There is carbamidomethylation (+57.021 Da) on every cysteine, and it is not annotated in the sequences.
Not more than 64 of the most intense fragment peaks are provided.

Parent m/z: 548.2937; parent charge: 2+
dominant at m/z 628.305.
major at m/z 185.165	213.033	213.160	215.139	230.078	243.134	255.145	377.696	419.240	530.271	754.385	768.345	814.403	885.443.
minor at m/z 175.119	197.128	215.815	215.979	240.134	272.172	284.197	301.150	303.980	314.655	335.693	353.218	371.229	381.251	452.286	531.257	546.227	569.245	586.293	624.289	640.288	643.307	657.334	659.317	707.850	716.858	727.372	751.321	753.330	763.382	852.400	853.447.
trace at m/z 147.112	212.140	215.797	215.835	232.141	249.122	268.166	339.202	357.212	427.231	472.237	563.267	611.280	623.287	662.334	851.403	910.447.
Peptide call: LEVPAGQPER
Estimated confidence: 0.95
Mods: none
Calculated monoisotopic mass: 1094.5720 Da
Matched intensity: 16%
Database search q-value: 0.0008
Species: Bos taurus
Ion assignments: 175.119 y1, 586.293 y5, 657.334 y6, 754.385 y7, 377.696 y7^2, 853.447 y8, 427.231 y8^2, 243.134 b2, 215.139 a2
Apparently also in the isolation window: GEFTVETEGK/2 at m/z 548.76, with 147.112 y1, 563.267 y5, 662.334 y6, 763.382 y7, 910.447 y8

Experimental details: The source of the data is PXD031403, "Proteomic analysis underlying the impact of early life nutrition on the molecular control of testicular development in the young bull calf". The biological source of the sample is Bos taurus. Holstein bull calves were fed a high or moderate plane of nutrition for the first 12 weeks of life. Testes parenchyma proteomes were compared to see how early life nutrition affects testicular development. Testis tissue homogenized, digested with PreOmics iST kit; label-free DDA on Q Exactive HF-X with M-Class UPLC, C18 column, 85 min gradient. Sample conditions: material: testes parenchyma. enzyme=trypsin. Fragmentation was carried out by HCD.